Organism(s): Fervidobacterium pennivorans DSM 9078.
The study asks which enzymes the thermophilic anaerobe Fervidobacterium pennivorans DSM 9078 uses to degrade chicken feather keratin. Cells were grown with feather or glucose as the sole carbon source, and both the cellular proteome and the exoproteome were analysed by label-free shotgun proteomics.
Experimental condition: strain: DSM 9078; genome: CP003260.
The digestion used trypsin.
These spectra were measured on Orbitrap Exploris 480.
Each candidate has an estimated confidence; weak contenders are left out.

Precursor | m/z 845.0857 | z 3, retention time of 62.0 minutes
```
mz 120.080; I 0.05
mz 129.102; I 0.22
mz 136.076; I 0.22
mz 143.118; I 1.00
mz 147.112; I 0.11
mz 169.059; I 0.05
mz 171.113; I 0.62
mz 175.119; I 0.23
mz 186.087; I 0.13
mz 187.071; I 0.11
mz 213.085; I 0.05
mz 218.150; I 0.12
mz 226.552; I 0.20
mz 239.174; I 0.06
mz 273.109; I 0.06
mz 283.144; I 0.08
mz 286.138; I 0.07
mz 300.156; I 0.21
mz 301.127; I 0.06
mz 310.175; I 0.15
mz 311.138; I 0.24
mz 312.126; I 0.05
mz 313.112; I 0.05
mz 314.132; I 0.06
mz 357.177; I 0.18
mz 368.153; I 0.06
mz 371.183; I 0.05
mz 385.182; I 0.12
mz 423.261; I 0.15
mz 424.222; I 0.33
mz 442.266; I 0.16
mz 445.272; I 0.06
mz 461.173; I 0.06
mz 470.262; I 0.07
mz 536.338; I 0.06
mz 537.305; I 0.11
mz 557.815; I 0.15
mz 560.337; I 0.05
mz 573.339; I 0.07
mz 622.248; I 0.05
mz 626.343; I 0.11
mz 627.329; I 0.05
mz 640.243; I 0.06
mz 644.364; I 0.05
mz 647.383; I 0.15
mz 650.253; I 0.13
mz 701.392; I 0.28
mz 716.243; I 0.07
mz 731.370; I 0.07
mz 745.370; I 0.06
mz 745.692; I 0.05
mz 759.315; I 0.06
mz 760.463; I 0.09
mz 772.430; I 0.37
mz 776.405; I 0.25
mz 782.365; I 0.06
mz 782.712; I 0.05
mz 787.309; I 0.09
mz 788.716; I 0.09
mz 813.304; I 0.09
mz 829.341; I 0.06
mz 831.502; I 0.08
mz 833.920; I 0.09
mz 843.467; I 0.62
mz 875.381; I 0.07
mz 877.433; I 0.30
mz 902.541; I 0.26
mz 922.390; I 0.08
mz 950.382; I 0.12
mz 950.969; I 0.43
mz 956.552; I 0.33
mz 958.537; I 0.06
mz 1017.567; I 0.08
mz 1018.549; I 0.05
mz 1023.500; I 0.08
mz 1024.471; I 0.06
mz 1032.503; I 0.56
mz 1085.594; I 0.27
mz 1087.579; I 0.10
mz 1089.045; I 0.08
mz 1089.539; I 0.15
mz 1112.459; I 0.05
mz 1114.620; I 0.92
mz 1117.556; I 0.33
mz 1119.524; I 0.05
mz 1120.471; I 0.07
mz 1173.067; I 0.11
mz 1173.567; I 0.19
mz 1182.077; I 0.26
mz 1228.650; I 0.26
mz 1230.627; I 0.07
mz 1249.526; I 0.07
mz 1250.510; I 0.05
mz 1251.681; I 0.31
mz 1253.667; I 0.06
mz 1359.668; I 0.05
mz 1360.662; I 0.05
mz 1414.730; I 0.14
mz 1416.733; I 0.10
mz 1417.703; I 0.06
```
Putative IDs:
#1 AVEGLYFSDHYHPDAALSSLGKR - 0.99
Modified residues: none
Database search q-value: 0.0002
Protein match: Amino acid/amide ABC transporter substrate-binding protein, HAAT family (Ferpe_1258, H9UCU5)
Labelled peaks: y1 +R at 175.12, y6 at 647.38, y7 +L at 760.46, y8 +A at 831.50, y9 +A at 902.54, y10 +D at 1017.57, y11 +P at 1114.62, y11++ at 557.82, y12 +H at 1251.68, y12++ at 626.34, y13 +Y at 1414.73, y14++ +H at 776.41, y15++ +D at 833.92, y16++ +S at 877.43, y17++ +F at 950.97, y18++ +Y at 1032.50, y19++ +L at 1089.05, y20++ +G at 1117.56, y20+++ at 745.37, y21++ +E at 1182.08, b2 +AV at 171.11, b3 +E at 300.16, b4 +G at 357.18, b5 +L at 470.26, y18-H2O++ at 1023.50, y21-H2O++ at 1173.07, y21-NH3++ at 1173.57, a2 at 143.12, a5 at 442.27, int(EG-H2O) at 169.06, int(EG) at 187.07, int(PD) at 213.09, int(YF-CO) at 283.14, int(VEG) at 286.14, int(HY) at 301.13, int(YF) at 311.14, int(LYF) at 424.22, imm(F) at 120.08, imm(Y) at 136.08, y19++ iso1 at 1089.54